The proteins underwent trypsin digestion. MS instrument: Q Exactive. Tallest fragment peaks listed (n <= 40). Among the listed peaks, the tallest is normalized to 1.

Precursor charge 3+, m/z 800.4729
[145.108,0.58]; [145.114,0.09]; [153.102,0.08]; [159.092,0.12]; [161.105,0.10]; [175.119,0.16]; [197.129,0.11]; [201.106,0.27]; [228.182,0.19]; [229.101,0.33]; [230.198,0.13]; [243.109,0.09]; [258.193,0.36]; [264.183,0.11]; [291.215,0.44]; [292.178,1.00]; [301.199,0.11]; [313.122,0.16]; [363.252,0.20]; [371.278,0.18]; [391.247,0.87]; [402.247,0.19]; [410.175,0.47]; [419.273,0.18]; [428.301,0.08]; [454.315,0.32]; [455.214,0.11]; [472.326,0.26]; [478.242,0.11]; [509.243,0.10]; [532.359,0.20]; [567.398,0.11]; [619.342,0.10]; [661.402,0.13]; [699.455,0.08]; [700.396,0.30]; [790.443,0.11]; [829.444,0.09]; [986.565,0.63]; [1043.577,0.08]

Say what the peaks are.
intact tag 145.11 | W immonium 159.09 | a1 230.20 | b1 258.19 | y1 291.22 | b2 371.28 | y2-NH3 402.25 | y2 419.27 | b3-H2O 454.32 | PVEE internal 455.21 | b3 472.33 | y3 532.36 | b4-H2O 567.40 | y4 661.40 | b5 699.46 | y5 790.44 | y7 986.57

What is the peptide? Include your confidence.
(itraq4)-LITINQQWK(itraq4)PVEELQK(itraq4) 99%